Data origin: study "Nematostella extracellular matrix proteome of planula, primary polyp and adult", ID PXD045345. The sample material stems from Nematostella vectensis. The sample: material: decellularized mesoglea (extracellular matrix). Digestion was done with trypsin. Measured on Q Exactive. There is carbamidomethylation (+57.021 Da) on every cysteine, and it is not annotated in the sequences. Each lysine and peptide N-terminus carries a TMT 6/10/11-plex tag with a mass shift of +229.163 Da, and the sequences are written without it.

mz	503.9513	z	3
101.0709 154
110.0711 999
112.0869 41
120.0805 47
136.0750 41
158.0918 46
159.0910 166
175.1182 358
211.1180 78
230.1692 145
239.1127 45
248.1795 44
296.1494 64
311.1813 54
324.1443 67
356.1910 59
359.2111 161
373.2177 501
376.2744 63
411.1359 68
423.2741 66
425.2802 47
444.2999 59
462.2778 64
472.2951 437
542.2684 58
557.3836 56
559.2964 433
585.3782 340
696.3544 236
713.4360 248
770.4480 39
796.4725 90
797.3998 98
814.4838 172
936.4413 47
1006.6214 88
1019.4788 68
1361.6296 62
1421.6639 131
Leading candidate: ELIQTHWPTR, 0.99
Monoisotopic mass: 1508.8303 Da; Mass error: +1.2 ppm; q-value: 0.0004; Organism: Nematostella vectensis; Precursor neutral mass: 1508.832 Da
Peak annotations:
immonium H	110.0711
y3	373.2177
b2	472.2951
y4	559.2964
y1	175.1182
b3	585.3782
b4	713.4360
y5	696.3544
b5	814.4838
immonium W	159.0910
b1	359.2111
immonium Q	101.0709
tag ion	230.1692
y6	797.3998
b5-18	796.4725
int TH-28	211.1180
int HW	324.1443
int HW-28	296.1494
a2	444.2999
y3-17	356.1910
y4-17	542.2684
a3	557.3836
y1-17	158.0918
int TH	239.1127
immonium R-17	112.0869